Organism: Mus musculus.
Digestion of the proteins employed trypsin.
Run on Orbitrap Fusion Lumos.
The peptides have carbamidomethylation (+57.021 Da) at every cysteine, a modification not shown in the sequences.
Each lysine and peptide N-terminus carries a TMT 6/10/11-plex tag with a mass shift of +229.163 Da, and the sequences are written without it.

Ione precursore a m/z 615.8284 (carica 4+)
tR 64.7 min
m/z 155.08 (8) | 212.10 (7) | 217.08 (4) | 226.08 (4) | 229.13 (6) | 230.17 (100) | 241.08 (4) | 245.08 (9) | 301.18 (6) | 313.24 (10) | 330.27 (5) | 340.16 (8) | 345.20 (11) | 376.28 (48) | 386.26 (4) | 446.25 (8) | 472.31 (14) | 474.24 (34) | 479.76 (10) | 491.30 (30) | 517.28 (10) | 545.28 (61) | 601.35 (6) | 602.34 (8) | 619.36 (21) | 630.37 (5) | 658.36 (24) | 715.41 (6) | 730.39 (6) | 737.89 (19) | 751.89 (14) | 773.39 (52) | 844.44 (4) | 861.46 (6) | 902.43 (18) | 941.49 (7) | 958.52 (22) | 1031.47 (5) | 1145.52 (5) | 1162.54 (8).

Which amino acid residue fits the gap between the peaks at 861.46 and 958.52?
Subtraction gives 97.06, which matches the residue mass of proline (P) (97.05).

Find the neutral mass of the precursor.
Result 2459.284 Da; calc: (m/z − 1.00728) × 4.

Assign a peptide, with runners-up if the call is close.
DEALDEENKPGGQQDK, probability 99%

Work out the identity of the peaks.
- 155.08: internal-PG
- 212.10: internal-PGG
- 217.08: internal-DE-CO
- 230.17: tag ion
- 245.08: internal-DE
- 301.18: y3-H2O++
- 340.16: internal-PGGQ
- 345.20: b1
- 376.28: y1
- 446.25: a2
- 472.31: internal-NK
- 474.24: b2
- 479.76: y7++
- 491.30: y2
- 517.28: a3
- 545.28: b3
- 601.35: y3-H2O
- 602.34: y3-NH3
- 619.36: y3
- 630.37: a4
- 658.36: b4
- 715.41: y9++
- 730.39: y4-NH3
- 751.89: b9++
- 773.39: b5
- 861.46: y6
- 902.43: b6
- 941.49: y7-NH3
- 958.52: y7
- 1031.47: b7
- 1145.52: b8

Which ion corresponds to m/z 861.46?
m/z 861.46: y6, the last 6 residues (GGQQDK), charge 1+.

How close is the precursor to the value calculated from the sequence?
The calculated value is m/z 615.8260, and the resulting error is +3.9 ppm.